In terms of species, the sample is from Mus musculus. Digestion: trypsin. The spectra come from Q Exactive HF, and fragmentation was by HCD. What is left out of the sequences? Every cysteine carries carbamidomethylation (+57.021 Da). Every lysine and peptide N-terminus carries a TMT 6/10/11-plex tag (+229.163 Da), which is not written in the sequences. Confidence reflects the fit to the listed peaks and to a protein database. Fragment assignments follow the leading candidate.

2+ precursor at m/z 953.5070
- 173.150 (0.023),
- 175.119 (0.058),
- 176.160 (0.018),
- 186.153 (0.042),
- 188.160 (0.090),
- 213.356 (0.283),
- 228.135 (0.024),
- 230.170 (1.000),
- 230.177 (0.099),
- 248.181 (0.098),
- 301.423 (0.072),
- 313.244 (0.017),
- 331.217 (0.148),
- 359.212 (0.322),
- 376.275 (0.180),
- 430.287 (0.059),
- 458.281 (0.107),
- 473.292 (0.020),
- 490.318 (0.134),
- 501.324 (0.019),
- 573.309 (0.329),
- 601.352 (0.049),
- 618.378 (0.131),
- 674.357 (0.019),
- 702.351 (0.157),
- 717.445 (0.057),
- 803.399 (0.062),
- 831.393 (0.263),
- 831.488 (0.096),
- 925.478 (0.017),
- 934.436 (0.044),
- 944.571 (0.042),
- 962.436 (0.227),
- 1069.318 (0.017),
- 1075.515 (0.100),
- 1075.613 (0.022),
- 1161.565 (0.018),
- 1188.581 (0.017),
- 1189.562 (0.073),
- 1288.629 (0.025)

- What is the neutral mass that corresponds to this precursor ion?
  (m/z − 1.00728) × 2 = 1904.999 Da.

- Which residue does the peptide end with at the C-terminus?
  Lysine (K).

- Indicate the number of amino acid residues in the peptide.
  12 residues in total.

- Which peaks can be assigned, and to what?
  228.135,internal-LN
230.170,cleaved tag
331.217,a1
359.212,b1
376.275,y1
430.287,a2
458.281,b2
473.292,y2-NH3
490.318,y2
573.309,b3
601.352,y3-NH3
618.378,y3
674.357,a4
702.351,b4
717.445,y4
803.399,a5
831.393,b5
831.488,y5
934.436,a6
944.571,y6
962.436,b6
1075.515,b7
1075.613,y7
1161.565,a8
1189.562,b8
1288.629,b9

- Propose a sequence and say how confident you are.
  - EVDEQ[Deamidated]MLNVQNK (near certain, 99%)

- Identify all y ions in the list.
  y1, y2, y3, y4, y5, y6 and y7.

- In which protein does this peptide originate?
  Tubulin beta-4B chain (Tubb4b, P68372), residues 325 to 336; the same sequence is also encoded elsewhere (other genes: 3).

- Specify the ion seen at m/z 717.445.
  The signal at m/z 717.445 corresponds to y4, namely the last 4 residues (VQNK), charge 1+.